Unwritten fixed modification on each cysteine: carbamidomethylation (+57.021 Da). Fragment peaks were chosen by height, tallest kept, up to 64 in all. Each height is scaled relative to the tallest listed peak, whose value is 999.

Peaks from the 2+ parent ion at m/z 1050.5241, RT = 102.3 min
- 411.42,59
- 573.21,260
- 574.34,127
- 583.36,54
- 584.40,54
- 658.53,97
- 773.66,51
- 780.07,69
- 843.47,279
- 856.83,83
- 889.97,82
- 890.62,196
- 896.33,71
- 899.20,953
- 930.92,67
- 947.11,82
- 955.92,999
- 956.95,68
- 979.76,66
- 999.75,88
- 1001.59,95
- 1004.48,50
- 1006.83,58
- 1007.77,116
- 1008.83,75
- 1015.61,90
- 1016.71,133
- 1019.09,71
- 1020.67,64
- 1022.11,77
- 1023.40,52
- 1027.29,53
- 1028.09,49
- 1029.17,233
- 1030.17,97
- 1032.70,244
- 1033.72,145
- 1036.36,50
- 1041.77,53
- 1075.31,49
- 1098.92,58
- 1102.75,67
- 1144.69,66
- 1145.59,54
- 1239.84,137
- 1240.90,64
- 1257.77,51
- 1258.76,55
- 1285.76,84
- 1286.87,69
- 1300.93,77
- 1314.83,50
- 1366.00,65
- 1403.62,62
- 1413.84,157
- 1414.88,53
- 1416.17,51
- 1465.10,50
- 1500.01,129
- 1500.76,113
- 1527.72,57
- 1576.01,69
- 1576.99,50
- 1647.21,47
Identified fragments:
* 1015.61 = y10
* 1144.69 = y11
* 573.21 = y11^2
* 899.20 = y18^2
* 955.92 = y19^2
* 1314.83 = b13
* 658.53 = b6 or y6
* 843.47 = y8 or b8
* 1239.84 = b12-H2O or y12-H2O
* 1500.01 = y15 or b15
* 1041.77 = prec-H2O^2
* 1145.59 = y11 13C
ID: (+43.01)-FLPTVGGQLETAGQGFSYGK [90%]
PTMs: carbamylation on the N-terminus | Bond coverage: 5 of 19 | Protein: Myozenin-1 (Myoz1, Q9JK37) | Residues whose order the peaks leave open: P3-L9, T11-G13, Q14-K20

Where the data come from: The sample was taken from Mus musculus. Experimental condition: strain: C57BL/6J; material: soleus muscle; treatment: hypergravity. Digestion enzyme: trypsin. Measurements were performed with LTQ Orbitrap Elite as the instrument. MS2 resolution: low (0.5 m/z tolerance).